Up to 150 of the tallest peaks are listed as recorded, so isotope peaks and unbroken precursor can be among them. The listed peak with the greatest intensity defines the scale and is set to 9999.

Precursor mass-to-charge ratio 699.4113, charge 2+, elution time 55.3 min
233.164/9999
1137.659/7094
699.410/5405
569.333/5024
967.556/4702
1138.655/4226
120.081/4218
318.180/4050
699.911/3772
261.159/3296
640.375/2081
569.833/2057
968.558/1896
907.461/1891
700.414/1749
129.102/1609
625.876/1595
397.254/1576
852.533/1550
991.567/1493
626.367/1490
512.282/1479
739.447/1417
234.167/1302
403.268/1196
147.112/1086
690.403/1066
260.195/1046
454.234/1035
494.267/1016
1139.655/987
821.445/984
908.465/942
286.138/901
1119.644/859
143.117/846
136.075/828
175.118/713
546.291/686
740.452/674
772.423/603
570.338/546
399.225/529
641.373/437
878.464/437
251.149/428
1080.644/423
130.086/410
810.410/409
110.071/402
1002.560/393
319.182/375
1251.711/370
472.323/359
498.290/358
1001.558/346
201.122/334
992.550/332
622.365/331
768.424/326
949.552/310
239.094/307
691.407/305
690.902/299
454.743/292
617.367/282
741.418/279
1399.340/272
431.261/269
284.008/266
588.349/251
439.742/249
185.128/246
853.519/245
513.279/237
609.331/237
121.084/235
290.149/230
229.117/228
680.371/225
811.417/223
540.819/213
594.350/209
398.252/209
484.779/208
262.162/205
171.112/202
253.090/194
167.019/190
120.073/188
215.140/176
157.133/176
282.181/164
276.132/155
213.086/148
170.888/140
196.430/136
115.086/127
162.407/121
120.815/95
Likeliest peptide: FIGIDLVKDHLK
Confidence: secure, 99%
Runners-up: -
PTMs: none; Formula: C66H108N16O17; Theoretical neutral mass: 1396.8078 Da; Precursor mass error: +0.2 ppm; Intensity explained: 84%; Source protein: Ethanolamine-phosphate phospho-lyase (ETNPPL, Q8TBG4); Position in protein: 366-377
Assigned peaks:
147.112 → y1
260.195 → y2
397.254 → y3
512.282 → y4
640.375 → y5
739.447 → y6
852.533 → y7
967.556 → y8
1080.644 → y9
540.819 → y9^2+
1137.659 → y10
569.333 → y10^2+
625.876 → y11^2+
261.159 → b2
318.180 → b3
431.261 → b4
546.291 → b5
1001.558 → b9
1251.711 → b11
626.367 → b11^2+
129.102 → y1-H2O
130.086 → y1-NH3
494.267 → y4-H2O
622.365 → y5-H2O
949.552 → y8-H2O
1119.644 → y10-H2O
617.367 → y11-NH3^2+
233.164 → a2
403.268 → a4
690.403 → precursor-H2O^2+
699.410 → precursor^2+
143.117 → internal IG-CO
171.112 → internal IG
201.122 → internal ID-CO
229.117 → internal ID
251.149 → internal HL
286.138 → internal GID
399.225 → internal IGID
110.071 → imm H
120.081 → imm F
121.084 → imm F isotope
234.167 → a2 isotope
262.162 → b2 isotope
319.182 → b3 isotope
569.833 → y10^2+ isotope
570.338 → y10^2+ 2nd isotope
641.373 → y5 isotope
690.902 → precursor-H2O^2+ isotope
691.407 → precursor-H2O^2+ 2nd isotope
699.911 → precursor^2+ isotope
700.414 → precursor^2+ 2nd isotope
740.452 → y6 isotope
968.558 → y8 isotope
1002.560 → b9 isotope
1138.655 → y10 isotope
1139.655 → y10 2nd isotope

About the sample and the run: The sample derives from Homo sapiens. The data were collected using HCD fragmentation.